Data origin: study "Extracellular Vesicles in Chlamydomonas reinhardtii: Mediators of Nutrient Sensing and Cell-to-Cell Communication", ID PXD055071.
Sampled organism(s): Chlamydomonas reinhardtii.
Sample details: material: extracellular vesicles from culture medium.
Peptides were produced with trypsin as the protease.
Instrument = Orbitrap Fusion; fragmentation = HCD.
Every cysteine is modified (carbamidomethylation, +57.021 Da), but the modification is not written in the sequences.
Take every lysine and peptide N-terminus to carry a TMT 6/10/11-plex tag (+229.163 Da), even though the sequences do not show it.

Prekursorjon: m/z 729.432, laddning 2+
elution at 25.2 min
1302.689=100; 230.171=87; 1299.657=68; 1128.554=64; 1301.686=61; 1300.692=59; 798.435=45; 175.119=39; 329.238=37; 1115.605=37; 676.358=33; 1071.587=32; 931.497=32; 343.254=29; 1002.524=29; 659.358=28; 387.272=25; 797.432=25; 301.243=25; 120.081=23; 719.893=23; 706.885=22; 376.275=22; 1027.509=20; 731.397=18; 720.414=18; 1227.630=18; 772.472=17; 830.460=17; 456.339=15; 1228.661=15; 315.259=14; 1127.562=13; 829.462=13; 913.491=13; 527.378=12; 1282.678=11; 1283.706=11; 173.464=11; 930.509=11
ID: LLAGTSPSDLVR
Certainty: very high, 99%
Modifications: only the fixed ones | Calculated monoisotopic mass: 1456.8452 Da | Bonds covered: 6 of 11 | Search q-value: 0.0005 | Organism: Chlamydomonas reinhardtii | Stretches of unproven order: G4-S6, P7-D9, L10-V11
Peak identities:
m/z 175.119: y1
m/z 230.171: tag ion
m/z 315.259: a1
m/z 343.254: b1
m/z 387.272: y3
m/z 456.339: b2
m/z 527.378: b3
m/z 772.472: b6
m/z 1002.524: y10
m/z 1071.587: b9
m/z 1115.605: y11